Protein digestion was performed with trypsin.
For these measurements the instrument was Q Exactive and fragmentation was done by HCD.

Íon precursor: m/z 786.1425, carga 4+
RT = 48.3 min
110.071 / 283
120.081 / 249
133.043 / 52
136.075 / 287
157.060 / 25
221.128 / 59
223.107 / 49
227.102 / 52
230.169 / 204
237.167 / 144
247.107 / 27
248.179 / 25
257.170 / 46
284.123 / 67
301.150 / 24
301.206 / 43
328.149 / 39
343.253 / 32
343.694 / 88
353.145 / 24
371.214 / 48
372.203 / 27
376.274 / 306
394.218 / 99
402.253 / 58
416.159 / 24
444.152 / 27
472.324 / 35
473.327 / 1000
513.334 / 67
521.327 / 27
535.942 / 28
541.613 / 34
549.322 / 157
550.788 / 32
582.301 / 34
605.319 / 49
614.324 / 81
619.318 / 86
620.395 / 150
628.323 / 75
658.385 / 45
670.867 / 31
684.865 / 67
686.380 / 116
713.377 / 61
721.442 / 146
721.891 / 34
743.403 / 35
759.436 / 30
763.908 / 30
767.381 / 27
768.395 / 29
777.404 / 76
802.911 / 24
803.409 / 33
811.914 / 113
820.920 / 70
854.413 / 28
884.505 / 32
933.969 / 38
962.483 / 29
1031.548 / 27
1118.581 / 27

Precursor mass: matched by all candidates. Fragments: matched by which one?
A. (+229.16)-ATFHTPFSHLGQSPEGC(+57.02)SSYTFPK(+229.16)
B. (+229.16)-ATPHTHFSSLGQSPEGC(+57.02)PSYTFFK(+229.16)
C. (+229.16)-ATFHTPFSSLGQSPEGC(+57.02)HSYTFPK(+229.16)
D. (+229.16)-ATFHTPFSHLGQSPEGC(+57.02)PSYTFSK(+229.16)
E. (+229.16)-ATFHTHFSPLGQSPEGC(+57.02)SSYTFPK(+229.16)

The peptide is (+229.16)-ATFHTPFSHLGQSPEGC(+57.02)SSYTFPK(+229.16) (A).

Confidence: confident, 99%
Matched peaks: {"110.071": "imm. H", "120.081": "imm. F", "133.043": "imm. C(cam)", "136.075": "imm. Y", "227.102": "int PE", "230.169": "intact tag", "237.167": "y2++", "284.123": "int PEG", "301.206": "b1+", "343.694": "b4++", "376.274": "y1+", "394.218": "b5++", "402.253": "b2+", "444.152": "int PEGC(+57.02)", "473.327": "y2+", "521.327": "a3+", "549.322": "b3+", "550.788": "b8-H2O++", "582.301": "int PFSHL", "619.318": "b9-H2O++", "620.395": "y3+", "628.323": "b9++", "658.385": "a4+", "684.865": "b10++", "686.380": "b4+", "713.377": "b11++", "721.442": "y4+", "768.395": "b12-H2O++", "777.404": "b12++", "811.914": "b13-H2O++", "820.920": "b13++", "884.505": "y5+", "933.969": "b15++", "962.483": "b16++", "1031.548": "b7+", "1118.581": "b8+"}